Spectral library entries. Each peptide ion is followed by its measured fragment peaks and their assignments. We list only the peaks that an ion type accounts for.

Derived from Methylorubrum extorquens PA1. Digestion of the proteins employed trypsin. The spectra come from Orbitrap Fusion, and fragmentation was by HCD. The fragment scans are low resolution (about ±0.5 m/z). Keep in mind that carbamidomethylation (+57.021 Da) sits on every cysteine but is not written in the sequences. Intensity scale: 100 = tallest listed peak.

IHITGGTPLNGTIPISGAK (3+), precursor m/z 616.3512
147.15 16 y1+
251.11 20 b2+
343.33 15 y7++
362.16 15 y4+
502.86 12 b10++
572.42 100 y6+
573.37 32 y6+ isotope
662.58 37 b7-H2O+
680.48 56 b7+
681.50 30 b7+ isotope
759.44 14 b8-H2O+
Est. probability: 99%

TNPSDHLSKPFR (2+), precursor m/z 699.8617
175.16 6 y1+
216.07 12 b2+
419.27 11 y3+
442.94 11 y7++
515.28 5 b5+
583.51 10 y10-H2O++
592.46 100 y10++
634.35 17 y5+
691.14 16 precursor-H2O++
884.49 9 y7+
885.60 5 y7+ isotope
999.62 7 y8+
1183.70 17 y10+
1184.76 6 y10+ isotope
Est. probability: 99%

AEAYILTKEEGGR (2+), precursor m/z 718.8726
136.18 9 immonium Y
173.16 42 a2+
175.12 14 y1+
272.07 61 b3+
289.18 11 y3+
389.18 7 y7++
418.27 12 y4+
435.24 59 b4+
501.89 35 y9++
520.26 16 a5+
547.31 33 y5+
548.29 34 b5+
549.33 11 b5+ isotope
583.42 26 y10++
618.88 58 y11++
661.35 13 b6+
675.51 28 y6+
683.50 8 y12++
709.75 10 precursor-H2O++
758.44 10 y7-H2O+
776.43 60 y7+
777.38 17 y7+ isotope
873.48 10 b8-NH3+
889.62 100 y8+
1002.57 42 y9+
1003.68 21 y9+ isotope
1165.78 29 y10+
1236.65 14 y11+
Est. probability: 99%